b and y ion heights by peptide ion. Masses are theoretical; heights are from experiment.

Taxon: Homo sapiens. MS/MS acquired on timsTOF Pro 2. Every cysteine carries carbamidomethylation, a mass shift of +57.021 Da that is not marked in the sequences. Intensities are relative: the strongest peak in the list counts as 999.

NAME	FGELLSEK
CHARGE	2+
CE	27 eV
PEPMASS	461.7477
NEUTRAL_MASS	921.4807
peak_mz	rel. int.	Annotation
363.187	999	y3
718.398	684	y6
476.271	564	y4
589.356	426	y5
276.155	342	y2
775.420	342	y7
334.140	333	b3
776.383	296	b7

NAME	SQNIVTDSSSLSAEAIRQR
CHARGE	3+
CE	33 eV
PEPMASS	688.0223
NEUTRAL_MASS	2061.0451
peak_mz	rel. int.	Annotation
810.421	999	y15++
760.887	984	y14++
710.363	348	y13++
866.963	261	y16++
652.849	198	y12++
923.984	178	y17++
216.098	157	b2
542.293	123	b5
643.400	119	y5
330.141	112	b3
443.225	85	b4
609.333	79	y11++
565.817	57	y10++
572.363	52	y4
930.512	48	y8
522.301	46	y9++
988.014	25	y18++
772.442	24	y6
643.341	11	b6
758.368	9	b7

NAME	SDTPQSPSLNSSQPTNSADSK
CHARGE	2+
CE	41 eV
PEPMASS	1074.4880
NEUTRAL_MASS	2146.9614
peak_mz	rel. int.	Annotation
819.384	999	y8
349.172	920	y3
234.145	730	y2
529.225	651	b5
1532.719	449	y15
1121.507	236	y11
1235.550	236	y12
1114.501	146	b11
1027.469	112	b10
1329.592	112	b13